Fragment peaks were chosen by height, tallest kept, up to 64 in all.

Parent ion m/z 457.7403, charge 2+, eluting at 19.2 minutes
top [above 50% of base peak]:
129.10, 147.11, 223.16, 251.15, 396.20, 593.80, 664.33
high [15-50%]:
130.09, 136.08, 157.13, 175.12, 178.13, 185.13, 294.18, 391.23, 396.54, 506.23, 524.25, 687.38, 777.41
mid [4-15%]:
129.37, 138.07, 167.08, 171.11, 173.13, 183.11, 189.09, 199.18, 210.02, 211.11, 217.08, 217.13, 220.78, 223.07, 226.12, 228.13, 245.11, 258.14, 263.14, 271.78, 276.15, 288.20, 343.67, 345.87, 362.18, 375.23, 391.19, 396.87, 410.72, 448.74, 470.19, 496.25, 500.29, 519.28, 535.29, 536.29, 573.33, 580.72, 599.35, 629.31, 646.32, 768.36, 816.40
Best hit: HIEGSPFK, probability 0.99
Molecular formula: C42H63N11O12
Theoretical neutral mass: 913.4658 Da
Error: +0.3 ppm
Backbone bonds with an ion: 6 of 7
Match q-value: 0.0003
Protein's organism: Dictyostelium discoideum
Residues the ladder does not order: G4-S5
Labelled peaks: 129.10 y1-H2O+, 130.09 y1-NH3+, 147.11 y1+, 223.16 a2+, 251.15 b2+, 294.18 y2+, 362.18 b3-H2O+, 391.23 y3+, 448.74 prec-H2O++, 496.25 a5+, 506.23 b5-H2O+, 524.25 b5+, 535.29 y5+, 646.32 y6-H2O+, 664.33 y6+, 768.36 b7+, 777.41 y7+

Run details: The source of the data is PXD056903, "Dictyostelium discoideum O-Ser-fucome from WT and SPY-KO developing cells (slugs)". Material from Dictyostelium discoideum was analysed. O-fucosylated proteins of Dictyostelium discoideum slugs were captured by immunoprecipitation with anti-O-Ser-fucose antibodies. Wild-type AX3 was compared with a spy knockout lacking the O-fucosyltransferase, using three biological replicates with three technical replicates each. Protease used: trypsin. The measurements used Q Exactive Plus as the mass spectrometer and HCD for fragmentation.